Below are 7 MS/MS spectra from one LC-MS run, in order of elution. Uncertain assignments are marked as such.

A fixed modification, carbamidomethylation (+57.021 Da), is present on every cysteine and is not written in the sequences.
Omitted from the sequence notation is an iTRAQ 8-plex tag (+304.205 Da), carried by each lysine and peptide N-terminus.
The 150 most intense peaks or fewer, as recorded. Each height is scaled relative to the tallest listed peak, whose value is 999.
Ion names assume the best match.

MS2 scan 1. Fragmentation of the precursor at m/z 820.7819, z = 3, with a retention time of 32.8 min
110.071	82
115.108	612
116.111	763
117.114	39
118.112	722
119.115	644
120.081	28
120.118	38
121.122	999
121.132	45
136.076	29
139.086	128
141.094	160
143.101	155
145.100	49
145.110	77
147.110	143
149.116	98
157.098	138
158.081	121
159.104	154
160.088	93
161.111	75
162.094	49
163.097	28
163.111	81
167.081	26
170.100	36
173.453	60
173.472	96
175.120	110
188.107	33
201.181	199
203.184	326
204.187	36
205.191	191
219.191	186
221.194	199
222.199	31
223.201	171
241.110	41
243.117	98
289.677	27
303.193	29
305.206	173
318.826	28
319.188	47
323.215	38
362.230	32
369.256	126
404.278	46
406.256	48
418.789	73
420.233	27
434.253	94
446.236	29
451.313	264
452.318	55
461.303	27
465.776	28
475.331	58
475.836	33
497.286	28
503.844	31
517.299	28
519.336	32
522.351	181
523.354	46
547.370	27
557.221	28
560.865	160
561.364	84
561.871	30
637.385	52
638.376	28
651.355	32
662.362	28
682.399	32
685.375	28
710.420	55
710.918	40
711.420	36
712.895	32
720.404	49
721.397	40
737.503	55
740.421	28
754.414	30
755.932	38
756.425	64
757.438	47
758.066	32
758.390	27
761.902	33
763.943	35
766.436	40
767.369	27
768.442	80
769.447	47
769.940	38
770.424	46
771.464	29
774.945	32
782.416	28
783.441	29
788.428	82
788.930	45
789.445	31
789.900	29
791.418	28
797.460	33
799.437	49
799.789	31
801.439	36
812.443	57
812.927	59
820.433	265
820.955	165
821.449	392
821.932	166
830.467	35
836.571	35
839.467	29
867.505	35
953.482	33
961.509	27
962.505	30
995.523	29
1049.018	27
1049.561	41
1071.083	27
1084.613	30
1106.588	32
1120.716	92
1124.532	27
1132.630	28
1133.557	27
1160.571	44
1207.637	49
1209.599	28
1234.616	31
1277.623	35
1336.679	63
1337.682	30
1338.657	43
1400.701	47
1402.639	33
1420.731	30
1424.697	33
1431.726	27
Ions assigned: 451.313 -> y1 +K, 522.351 -> y2 +A, 783.441 -> y4 +M[+15.9949]N, 737.503 -> b1 +K, 369.256 -> b1++, 836.571 -> b2 +V, 418.789 -> b2++, 475.331 -> b3++ +L, 503.844 -> b4++ +G, 1120.716 -> b5 +N, 560.865 -> b5++, 710.420 -> b8++ +PSN[+0.9840], 774.945 -> b9++ +E, 839.467 -> b10++ +E, 766.436 -> b9-NH3++, 830.467 -> b10-H2O++, 115.108 -> reporter, 116.111 -> reporter, 117.114 -> reporter, 118.112 -> reporter, 119.115 -> reporter, 120.118 -> reporter, 121.122 -> reporter, 452.318 -> y1 M+1, 475.836 -> b3++ M+1, 523.354 -> y2 M+1, 561.364 -> b5++ M+1, 561.871 -> b5++ M+2, 710.918 -> b8++ M+1, 711.420 -> b8++ M+2
Best hit: KVLGNPSN[+0.9840]EEM[+15.9949]NAK (0.85) or KVLGNPSNEEM[+15.9949]N[+0.9840]AK (0.10)
The peaks do not settle the modification site.

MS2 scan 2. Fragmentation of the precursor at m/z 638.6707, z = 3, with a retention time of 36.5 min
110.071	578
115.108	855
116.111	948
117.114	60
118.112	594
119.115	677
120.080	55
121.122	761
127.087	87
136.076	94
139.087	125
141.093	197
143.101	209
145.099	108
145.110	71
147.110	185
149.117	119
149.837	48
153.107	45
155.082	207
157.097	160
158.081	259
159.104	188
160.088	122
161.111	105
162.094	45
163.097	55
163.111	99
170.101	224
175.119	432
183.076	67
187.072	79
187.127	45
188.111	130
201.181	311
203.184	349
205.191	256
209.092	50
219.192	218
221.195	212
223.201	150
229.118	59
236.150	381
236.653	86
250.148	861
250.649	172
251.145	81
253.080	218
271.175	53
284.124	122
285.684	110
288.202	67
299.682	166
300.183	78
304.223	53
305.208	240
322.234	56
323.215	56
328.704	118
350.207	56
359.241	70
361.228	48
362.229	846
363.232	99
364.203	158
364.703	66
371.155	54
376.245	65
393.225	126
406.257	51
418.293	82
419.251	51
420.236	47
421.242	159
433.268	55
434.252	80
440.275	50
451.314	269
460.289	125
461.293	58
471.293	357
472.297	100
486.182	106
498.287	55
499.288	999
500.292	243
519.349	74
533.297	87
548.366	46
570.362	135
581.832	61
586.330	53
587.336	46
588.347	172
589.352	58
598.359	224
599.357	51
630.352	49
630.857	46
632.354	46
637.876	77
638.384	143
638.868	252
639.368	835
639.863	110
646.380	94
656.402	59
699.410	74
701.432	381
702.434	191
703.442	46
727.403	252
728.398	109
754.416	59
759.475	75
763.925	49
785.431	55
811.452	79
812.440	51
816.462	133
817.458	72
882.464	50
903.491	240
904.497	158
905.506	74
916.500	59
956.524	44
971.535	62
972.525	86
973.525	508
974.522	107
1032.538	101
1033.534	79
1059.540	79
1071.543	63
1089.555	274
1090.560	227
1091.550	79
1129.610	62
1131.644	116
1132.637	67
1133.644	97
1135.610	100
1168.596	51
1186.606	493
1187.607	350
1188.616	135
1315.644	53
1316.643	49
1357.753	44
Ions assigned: 175.119 -> y1 +R, 288.202 -> y2 +L, 359.241 -> y3 +A, 460.289 -> y4 +T, 588.347 -> y5 +Q, 701.432 -> y6 +L, 816.462 -> y7 +D, 903.491 -> y8 +S, 1032.538 -> y9 +E, 1089.555 -> y10 +G, 1186.606 -> y11 +P, 1315.644 -> y12 +E, 362.229 -> b1 +G, 499.288 -> b2 +H, 250.148 -> b2++, 598.359 -> b3 +V, 299.682 -> b3++, 727.403 -> b4 +E, 364.203 -> b4++, 271.175 -> y2-NH3, 1071.543 -> y10-H2O, 1168.596 -> y11-H2O, 471.293 -> a2, 570.362 -> a3, 699.410 -> a4, 127.087 -> internal PG-CO, 155.082 -> internal PG, 187.072 -> internal GE, 229.118 -> internal VE, 284.124 -> internal EPG, 371.155 -> internal PGES, 486.182 -> internal PGESD, 110.071 -> imm. H, 115.108 -> reporter, 116.111 -> reporter, 117.114 -> reporter, 118.112 -> reporter, 119.115 -> reporter, 121.122 -> reporter, 250.649 -> b2++ M+1, 300.183 -> b3++ M+1, 363.232 -> b1 M+1, 364.703 -> b4++ M+1, 461.293 -> y4 M+1, 472.297 -> a2 M+1, 500.292 -> b2 M+1, 589.352 -> y5 M+1, 599.357 -> b3 M+1, 702.434 -> y6 M+1, 703.442 -> y6 M+2, 904.497 -> y8 M+1, 905.506 -> y8 M+2, 1033.534 -> y9 M+1, 1090.560 -> y10 M+1, 1187.607 -> y11 M+1, 1188.616 -> y11 M+2, 1316.643 -> y12 M+1
Best hit: GHVEPGESDLQTALR at M+1 (0.99)
Source protein: Bis(5'-nucleosyl)-tetraphosphatase [asymmetrical] (NUDT2, P50584)
Protein's organism: Sus scrofa

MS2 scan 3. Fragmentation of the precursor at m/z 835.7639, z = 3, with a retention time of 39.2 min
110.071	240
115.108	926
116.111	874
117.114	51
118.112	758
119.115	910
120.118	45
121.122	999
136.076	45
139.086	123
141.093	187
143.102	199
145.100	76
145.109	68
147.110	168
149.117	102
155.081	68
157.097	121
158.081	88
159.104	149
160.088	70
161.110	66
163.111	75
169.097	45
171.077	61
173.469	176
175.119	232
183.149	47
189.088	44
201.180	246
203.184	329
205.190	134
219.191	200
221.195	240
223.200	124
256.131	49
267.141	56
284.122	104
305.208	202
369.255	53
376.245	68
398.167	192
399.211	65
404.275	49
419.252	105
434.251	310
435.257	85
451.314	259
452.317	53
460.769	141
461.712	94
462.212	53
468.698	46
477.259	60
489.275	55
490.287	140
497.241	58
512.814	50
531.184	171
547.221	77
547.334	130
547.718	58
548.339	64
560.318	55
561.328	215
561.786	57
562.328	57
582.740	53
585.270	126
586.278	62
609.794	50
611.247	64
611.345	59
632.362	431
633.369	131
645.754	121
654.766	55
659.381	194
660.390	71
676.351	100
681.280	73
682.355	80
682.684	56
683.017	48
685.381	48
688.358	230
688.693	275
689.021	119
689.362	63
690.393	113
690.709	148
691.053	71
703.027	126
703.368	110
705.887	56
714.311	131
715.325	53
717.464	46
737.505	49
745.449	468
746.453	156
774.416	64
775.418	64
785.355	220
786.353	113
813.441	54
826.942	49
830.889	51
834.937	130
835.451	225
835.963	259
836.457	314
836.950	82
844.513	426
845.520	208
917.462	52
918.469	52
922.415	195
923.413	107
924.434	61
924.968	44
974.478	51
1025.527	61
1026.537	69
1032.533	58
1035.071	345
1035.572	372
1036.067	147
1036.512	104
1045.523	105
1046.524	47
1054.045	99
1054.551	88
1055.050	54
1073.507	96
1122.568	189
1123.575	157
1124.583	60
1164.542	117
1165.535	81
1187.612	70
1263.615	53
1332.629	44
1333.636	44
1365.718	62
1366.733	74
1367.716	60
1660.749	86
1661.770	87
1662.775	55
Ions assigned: 175.119 -> y1 +R, 399.211 -> y3 +SH, 585.270 -> y5 +GE, 714.311 -> y6 +E, 785.355 -> y7 +A, 922.415 -> y8 +H, 461.712 -> y8++, 1164.542 -> y10 +EI, 1263.615 -> y11 +V, 1660.749 -> y15, 830.889 -> y15++, 419.252 -> b1 +N, 490.287 -> b2 +A, 561.328 -> b3 +A, 632.362 -> b4 +A, 745.449 -> b5 +L, 844.513 -> b6 +V, 284.122 -> internal PGE, 398.167 -> internal PGEN, 110.071 -> imm. H, 115.108 -> reporter, 116.111 -> reporter, 117.114 -> reporter, 118.112 -> reporter, 119.115 -> reporter, 120.118 -> reporter, 121.122 -> reporter, 462.212 -> y8++ M+1, 562.328 -> b3 M+1, 586.278 -> y5 M+1, 633.369 -> b4 M+1, 746.453 -> b5 M+1, 786.353 -> y7 M+1, 845.520 -> b6 M+1, 923.413 -> y8 M+1
Best hit: NAAALVPGENVEIHAEGESHR at M+1 (0.99)

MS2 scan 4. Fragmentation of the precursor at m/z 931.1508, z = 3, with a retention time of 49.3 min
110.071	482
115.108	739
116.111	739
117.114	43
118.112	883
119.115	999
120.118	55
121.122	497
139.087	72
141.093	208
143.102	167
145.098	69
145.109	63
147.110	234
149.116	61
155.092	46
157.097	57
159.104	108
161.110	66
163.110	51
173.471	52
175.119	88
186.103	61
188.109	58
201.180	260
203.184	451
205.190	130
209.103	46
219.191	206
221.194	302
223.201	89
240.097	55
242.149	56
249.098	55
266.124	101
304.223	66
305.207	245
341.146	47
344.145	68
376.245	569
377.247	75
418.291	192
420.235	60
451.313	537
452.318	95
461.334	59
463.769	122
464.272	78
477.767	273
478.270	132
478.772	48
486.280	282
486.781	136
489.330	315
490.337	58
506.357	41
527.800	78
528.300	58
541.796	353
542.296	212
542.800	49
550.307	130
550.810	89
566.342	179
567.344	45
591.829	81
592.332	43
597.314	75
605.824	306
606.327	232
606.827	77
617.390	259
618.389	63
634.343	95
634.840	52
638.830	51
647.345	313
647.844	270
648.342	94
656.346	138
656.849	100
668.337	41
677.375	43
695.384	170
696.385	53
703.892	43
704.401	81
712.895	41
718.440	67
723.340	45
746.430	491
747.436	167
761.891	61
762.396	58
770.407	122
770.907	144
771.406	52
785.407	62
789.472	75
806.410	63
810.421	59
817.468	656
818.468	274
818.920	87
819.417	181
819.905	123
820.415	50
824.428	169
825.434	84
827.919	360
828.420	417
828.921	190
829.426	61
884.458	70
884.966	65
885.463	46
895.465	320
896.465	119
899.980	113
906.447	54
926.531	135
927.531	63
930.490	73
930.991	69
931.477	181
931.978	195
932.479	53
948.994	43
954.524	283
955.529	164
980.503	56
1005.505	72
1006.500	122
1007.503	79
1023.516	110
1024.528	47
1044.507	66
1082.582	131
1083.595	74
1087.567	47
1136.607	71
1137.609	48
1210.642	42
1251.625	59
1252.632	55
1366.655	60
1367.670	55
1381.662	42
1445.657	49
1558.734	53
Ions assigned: 451.313 -> y1 +K, 566.342 -> y2 +D, 695.384 -> y3 +E, 824.428 -> y4 +E, 895.465 -> y5 +A, 1023.516 -> y6 +Q, 1136.607 -> y7 +L, 1251.625 -> y8 +D, 1366.655 -> y9 +D, 376.245 -> b1 +A, 489.330 -> b2 +L, 617.390 -> b3 +Q, 746.430 -> b4 +E, 817.468 -> b5 +A, 954.524 -> b6 +H, 477.767 -> b6++, 1082.582 -> b7 +Q, 541.796 -> b7++, 1210.642 -> b8 +Q, 605.824 -> b8++, 656.346 -> b9++ +T, 712.895 -> b10++ +L, 770.407 -> b11++ +D, 827.919 -> b12++ +D, 884.458 -> b13++ +L, 677.375 -> y3-H2O, 806.410 -> y4-H2O, 1005.505 -> y6-H2O, 1006.500 -> y6-NH3, 597.314 -> b8-NH3++, 647.345 -> b9-H2O++, 761.891 -> b11-NH3++, 461.334 -> a2, 718.440 -> a4, 789.472 -> a5, 926.531 -> a6, 209.103 -> internal AH, 242.149 -> internal LQ, 266.124 -> internal HQ, 344.145 -> internal LDD, 110.071 -> imm. H, 115.108 -> reporter, 116.111 -> reporter, 117.114 -> reporter, 118.112 -> reporter, 119.115 -> reporter, 120.118 -> reporter, 121.122 -> reporter, 377.247 -> b1 M+1, 452.318 -> y1 M+1, 478.270 -> b6++ M+1, 478.772 -> b6++ M+2, 490.337 -> b2 M+1, 542.296 -> b7++ M+1, 542.800 -> b7++ M+2, 567.344 -> y2 M+1, 606.327 -> b8++ M+1, 606.827 -> b8++ M+2, 618.389 -> b3 M+1, 647.844 -> b9-H2O++ M+1, 648.342 -> b9-H2O++ M+2, 656.849 -> b9++ M+1, 696.385 -> y3 M+1, 747.436 -> b4 M+1, 762.396 -> b11-NH3++ M+1, 770.907 -> b11++ M+1, 771.406 -> b11++ M+2, 818.468 -> b5 M+1, 825.434 -> y4 M+1, 828.420 -> b12++ M+1, 828.921 -> b12++ M+2, 829.426 -> b12++ M+3, 884.966 -> b13++ M+1, 885.463 -> b13++ M+2, 896.465 -> y5 M+1, 927.531 -> a6 M+1, 955.529 -> b6 M+1, 1007.503 -> y6-NH3 M+1, 1024.528 -> y6 M+1, 1083.595 -> b7 M+1, 1137.609 -> y7 M+1, 1252.632 -> y8 M+1, 1367.670 -> y9 M+1
Best hit: ALQEAHQQTLDDLQAEEDK at M+1 (0.99)

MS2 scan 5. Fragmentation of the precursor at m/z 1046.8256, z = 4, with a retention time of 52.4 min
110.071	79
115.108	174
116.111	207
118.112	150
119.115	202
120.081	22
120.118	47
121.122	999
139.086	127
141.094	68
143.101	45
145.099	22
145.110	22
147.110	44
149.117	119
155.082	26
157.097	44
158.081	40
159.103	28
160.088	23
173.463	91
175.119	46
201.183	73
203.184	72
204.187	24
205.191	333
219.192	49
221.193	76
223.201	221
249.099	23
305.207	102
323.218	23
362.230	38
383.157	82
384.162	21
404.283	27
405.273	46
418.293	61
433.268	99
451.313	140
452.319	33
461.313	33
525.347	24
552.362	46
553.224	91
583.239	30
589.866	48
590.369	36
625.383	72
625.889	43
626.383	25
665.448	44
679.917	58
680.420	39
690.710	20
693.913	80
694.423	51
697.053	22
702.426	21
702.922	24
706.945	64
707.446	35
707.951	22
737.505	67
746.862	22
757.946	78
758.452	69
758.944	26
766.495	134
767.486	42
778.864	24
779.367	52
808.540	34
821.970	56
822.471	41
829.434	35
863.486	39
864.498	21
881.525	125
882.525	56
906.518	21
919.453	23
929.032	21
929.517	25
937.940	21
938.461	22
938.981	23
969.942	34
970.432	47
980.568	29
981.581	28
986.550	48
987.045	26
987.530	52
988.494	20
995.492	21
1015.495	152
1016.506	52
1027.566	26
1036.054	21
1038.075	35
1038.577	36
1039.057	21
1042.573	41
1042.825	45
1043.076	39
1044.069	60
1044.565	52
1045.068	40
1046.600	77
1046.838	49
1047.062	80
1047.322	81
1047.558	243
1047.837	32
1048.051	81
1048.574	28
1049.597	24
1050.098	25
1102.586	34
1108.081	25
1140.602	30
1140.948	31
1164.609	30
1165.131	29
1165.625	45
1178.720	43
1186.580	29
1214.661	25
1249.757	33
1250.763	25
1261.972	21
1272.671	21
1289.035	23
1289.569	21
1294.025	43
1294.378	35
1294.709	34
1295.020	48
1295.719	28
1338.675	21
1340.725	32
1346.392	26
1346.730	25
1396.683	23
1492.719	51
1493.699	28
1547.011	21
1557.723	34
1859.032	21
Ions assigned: 451.313 -> y1 +K, 552.362 -> y2 +T, 665.448 -> y3 +L, 766.495 -> y4 +T, 881.525 -> y5 +N[+0.9840], 980.568 -> y6 +V, 706.945 -> y7++ +K, 1049.597 -> y13++, 1164.609 -> y15++ +DD, 737.505 -> b1 +K, 808.540 -> b2 +A, 461.313 -> b3++ +L, 525.347 -> b4++ +Q, 1178.720 -> b5 +E, 589.866 -> b5++, 1249.757 -> b6 +A, 625.383 -> b6++, 693.913 -> b7++ +H, 757.946 -> b8++ +Q, 821.970 -> b9++ +Q, 929.032 -> b11++ +TL, 986.550 -> b12++ +D, 1044.069 -> b13++ +D, 863.486 -> b10-H2O++, 1042.573 -> prec-NH3++++, 110.071 -> imm. H, 115.108 -> reporter, 116.111 -> reporter, 118.112 -> reporter, 119.115 -> reporter, 120.118 -> reporter, 121.122 -> reporter, 452.319 -> y1 M+1, 590.369 -> b5++ M+1, 625.889 -> b6++ M+1, 707.446 -> y7++ M+1, 707.951 -> y7++ M+2, 758.452 -> b8++ M+1, 822.471 -> b9++ M+1, 882.525 -> y5 M+1, 987.045 -> b12++ M+1, 1042.825 -> prec-NH3++++ M+1, 1043.076 -> prec-NH3++++ M+2, 1044.565 -> b13++ M+1, 1045.068 -> b13++ M+2, 1050.098 -> y13++ M+1, 1250.763 -> b6 M+1
Best hit: KALQEAHQQTLDDLQAEEDKVN[+0.9840]TLTK (0.98)

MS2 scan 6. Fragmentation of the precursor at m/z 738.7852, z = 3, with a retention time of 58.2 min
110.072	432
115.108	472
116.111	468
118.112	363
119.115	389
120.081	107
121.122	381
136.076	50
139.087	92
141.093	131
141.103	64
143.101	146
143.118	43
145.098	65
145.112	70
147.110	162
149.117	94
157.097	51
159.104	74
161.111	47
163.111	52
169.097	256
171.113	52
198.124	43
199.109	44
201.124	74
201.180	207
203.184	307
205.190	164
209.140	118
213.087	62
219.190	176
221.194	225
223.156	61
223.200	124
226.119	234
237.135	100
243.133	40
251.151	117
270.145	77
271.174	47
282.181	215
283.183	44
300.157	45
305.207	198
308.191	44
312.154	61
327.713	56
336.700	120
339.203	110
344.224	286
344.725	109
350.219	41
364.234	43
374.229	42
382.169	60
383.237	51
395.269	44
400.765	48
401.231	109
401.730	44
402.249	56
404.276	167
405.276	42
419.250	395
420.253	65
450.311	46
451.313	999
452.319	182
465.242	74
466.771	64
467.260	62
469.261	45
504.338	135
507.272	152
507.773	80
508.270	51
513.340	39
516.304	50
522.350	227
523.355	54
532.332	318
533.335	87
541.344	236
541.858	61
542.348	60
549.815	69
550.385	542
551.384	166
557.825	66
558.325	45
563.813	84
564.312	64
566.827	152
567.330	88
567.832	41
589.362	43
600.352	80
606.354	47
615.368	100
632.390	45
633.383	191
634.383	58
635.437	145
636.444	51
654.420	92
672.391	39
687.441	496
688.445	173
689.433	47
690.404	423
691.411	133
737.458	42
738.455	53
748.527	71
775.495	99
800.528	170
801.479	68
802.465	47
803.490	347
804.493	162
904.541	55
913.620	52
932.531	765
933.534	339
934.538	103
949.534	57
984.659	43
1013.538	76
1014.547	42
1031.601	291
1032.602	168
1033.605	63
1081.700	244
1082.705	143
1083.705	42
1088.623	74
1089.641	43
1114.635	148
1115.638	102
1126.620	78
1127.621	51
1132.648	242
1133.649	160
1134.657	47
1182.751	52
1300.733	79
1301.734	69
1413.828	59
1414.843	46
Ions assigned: 451.313 -> y1 +K, 550.385 -> y2 +V, 687.441 -> y3 +H, 344.224 -> y3++, 800.528 -> y4 +L, 400.765 -> y4++, 913.620 -> y5 +L, 984.659 -> y6 +A, 1081.700 -> y7 +P, 1182.751 -> y8 +T, 419.250 -> b1 +N, 532.332 -> b2 +L, 633.383 -> b3 +T, 690.404 -> b4 +G, 803.490 -> b5 +L, 932.531 -> b6 +E, 1031.601 -> b7 +V, 1132.648 -> b8 +T, 1300.733 -> b10 +PA, 1413.828 -> b11 +L, 615.368 -> b3-H2O, 672.391 -> b4-H2O, 1114.635 -> b8-H2O, 504.338 -> a2, 775.495 -> a5, 904.541 -> a6, 738.455 -> prec+++, 141.103 -> internal PA-CO, 143.118 -> internal GL-CO, 169.097 -> internal PA, 171.113 -> internal GL, 199.109 -> internal TP, 201.124 -> internal VT, 209.140 -> internal HV-CO, 223.156 -> internal LH-CO, 237.135 -> internal HV, 243.133 -> internal LE, 251.151 -> internal LH, 270.145 -> internal TPA, 282.181 -> internal PAL, 350.219 -> internal LHV, 364.234 -> internal LLH, 110.072 -> imm. H, 115.108 -> reporter, 116.111 -> reporter, 118.112 -> reporter, 119.115 -> reporter, 121.122 -> reporter, 283.183 -> internal PAL M+1, 344.725 -> y3++ M+1, 420.253 -> b1 M+1, 452.319 -> y1 M+1, 533.335 -> b2 M+1, 551.384 -> y2 M+1, 634.383 -> b3 M+1, 688.445 -> y3 M+1, 691.411 -> b4 M+1, 804.493 -> b5 M+1, 933.534 -> b6 M+1, 934.538 -> b6 M+2, 1032.602 -> b7 M+1, 1033.605 -> b7 M+2, 1082.705 -> y7 M+1, 1083.705 -> y7 M+2, 1115.638 -> b8-H2O M+1, 1133.649 -> b8 M+1, 1134.657 -> b8 M+2, 1301.734 -> b10 M+1, 1414.843 -> b11 M+1
Best hit: NLTGLEVTPALLHVK at M+1 (0.99)

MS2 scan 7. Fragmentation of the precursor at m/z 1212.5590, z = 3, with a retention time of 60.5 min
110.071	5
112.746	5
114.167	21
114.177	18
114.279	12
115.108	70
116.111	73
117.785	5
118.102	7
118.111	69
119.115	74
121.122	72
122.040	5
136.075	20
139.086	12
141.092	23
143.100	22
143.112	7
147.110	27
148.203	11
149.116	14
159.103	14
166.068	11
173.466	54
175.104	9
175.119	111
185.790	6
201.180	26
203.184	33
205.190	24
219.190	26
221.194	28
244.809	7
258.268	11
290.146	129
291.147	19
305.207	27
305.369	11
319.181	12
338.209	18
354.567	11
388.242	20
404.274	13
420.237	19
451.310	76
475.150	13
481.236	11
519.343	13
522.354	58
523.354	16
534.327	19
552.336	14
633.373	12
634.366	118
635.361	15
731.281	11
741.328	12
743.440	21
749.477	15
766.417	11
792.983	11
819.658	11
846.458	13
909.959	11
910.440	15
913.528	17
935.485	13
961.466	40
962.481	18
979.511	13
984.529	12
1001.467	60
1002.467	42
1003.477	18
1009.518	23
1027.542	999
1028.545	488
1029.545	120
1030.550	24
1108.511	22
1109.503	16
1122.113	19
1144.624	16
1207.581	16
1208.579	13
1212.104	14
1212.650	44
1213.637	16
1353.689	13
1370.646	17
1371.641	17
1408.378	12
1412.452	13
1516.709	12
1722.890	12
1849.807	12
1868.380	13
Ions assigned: 451.310 -> y1 +K, 522.354 -> y2 +A, 749.477 -> y4 +NL, 519.343 -> b2 +TL, 634.366 -> b3 +D, 846.458 -> b5 +PD, 961.466 -> b6 +D, 1108.511 -> b7 +M[+15.9949], 1207.581 -> b8 +V, 1370.646 -> b9 +Y, 136.075 -> imm. Y, 115.108 -> reporter, 116.111 -> reporter, 118.102 -> reporter, 118.111 -> reporter, 119.115 -> reporter, 121.122 -> reporter, 523.354 -> y2 M+1, 1208.579 -> b8 M+1, 1371.641 -> b9 M+1
Best hit: TLDPDDM[+15.9949]VYCGTYDNALDNDNYNLAK at M+1 (0.65) or TLDPDDM[+15.9949]VYCGTYDN[+0.9840]ALDNDNYNLAK (0.10) or TLDPDDM[+15.9949]VYCGTYDNALDNDNYN[+0.9840]LAK (0.05) or TLDPDDM[+15.9949]VYCGTYDNALDN[+0.9840]DNYNLAK (0.05) or another sequence or form (0.15)
The extra dalton could be deamidation or an isotope peak.

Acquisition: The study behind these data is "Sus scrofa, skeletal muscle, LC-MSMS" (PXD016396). The sample derives from Sus scrofa domesticus. Sample details: run type: fraction series; strain: Duroc x Landrace x Large White crossbred; material: longissimus dorsi skeletal muscle; multiplexed diets: control (1.31% lysine), lysine deficiency (0.83% lysine), lysine rescue, pooled reference; fraction: 8. The proteins underwent trypsin digestion. Instrument: Orbitrap Fusion (fragmentation by HCD).